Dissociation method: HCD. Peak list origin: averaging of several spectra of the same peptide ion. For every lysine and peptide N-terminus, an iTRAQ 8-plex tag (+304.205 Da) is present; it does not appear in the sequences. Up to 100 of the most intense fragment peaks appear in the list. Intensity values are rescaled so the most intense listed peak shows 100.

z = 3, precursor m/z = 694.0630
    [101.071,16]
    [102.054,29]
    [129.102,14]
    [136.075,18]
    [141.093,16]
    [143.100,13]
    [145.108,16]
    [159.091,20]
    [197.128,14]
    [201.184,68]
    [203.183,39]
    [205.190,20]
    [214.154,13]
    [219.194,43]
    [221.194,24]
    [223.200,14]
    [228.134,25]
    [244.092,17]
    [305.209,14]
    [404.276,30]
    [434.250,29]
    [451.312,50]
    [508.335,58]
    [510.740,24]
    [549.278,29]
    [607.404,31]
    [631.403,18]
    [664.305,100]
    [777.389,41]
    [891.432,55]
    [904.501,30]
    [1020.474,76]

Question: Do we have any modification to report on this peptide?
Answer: None.

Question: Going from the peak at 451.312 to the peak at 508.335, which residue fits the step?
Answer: The gap equals 57.023 and corresponds to glycine (G), which has a residue mass of 57.021.

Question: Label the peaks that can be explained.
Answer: 664.305 [b3]; 1020.474 [b6]; 508.335 [y2]; 891.432 [b5]; 451.312 [y1]; 777.389 [b4]; 607.404 [y3]; 102.054 [immonium E]; 549.278 [b2]; 434.250 [b1]; 228.134 [internal LN]; 244.092 [internal NE]; 101.071 [immonium Q]; 305.209 [intact tag]

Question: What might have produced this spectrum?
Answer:
1. EDDLNEIVQLVGK | very strong, 99%

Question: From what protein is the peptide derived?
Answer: V-type proton ATPase catalytic subunit A (VHA-A, O23654), residues 489 to 501.